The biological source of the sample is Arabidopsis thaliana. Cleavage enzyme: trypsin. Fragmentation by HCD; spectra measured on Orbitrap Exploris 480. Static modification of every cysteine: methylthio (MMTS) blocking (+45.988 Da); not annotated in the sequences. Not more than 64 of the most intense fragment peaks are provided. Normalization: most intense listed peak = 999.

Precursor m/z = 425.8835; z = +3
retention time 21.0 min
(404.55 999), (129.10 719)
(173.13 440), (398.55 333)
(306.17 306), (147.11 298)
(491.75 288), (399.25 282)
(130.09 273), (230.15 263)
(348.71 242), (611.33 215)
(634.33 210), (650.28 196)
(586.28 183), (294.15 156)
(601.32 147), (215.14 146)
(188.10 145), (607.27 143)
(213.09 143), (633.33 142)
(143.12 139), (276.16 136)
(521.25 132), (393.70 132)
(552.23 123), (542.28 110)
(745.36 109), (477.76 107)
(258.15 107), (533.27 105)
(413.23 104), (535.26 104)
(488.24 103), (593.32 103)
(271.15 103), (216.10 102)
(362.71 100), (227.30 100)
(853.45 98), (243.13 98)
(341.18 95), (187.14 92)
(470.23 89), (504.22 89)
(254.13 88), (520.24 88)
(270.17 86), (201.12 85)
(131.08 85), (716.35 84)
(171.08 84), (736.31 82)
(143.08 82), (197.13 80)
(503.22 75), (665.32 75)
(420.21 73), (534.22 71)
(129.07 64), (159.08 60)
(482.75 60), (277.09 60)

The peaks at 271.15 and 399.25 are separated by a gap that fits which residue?
The step is 128.10; lysine (K) has residue mass 128.09 and matches it.

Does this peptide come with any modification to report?
Yes, the peptide has oxidation on M9.

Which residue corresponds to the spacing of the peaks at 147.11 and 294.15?
A difference of 147.04 is observed; it matches methionine (M) with oxidation, residue mass 147.04.

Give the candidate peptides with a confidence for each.
- NRKPDLEEM[Oxidation]K	confident, 99%

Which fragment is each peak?
129.10 = y1-18, 130.09 = y1-17, 147.11 = y1, 230.15 = y2-64, 254.13 = b2-17, 271.15 = b2, 294.15 = y2, 306.17 = b5^2, 341.18 = int. KPD, 362.71 = b6^2, 399.25 = b3, 404.55 = precursor-64^3, 420.21 = precursor-17^3, 482.75 = b8-18^2, 488.24 = y4-64, 491.75 = b8^2, 534.22 = y4-18, 552.23 = y4, 593.32 = b5-18, 601.32 = y5-64, 611.33 = b5, 665.32 = y5, 716.35 = y6-64, 853.45 = b7

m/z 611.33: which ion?
That's b5 at m/z 611.33, in other words the first 5 residues (NRKPD), charge 1+.

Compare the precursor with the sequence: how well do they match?
Calc. m/z 425.8836, error -0.2 ppm.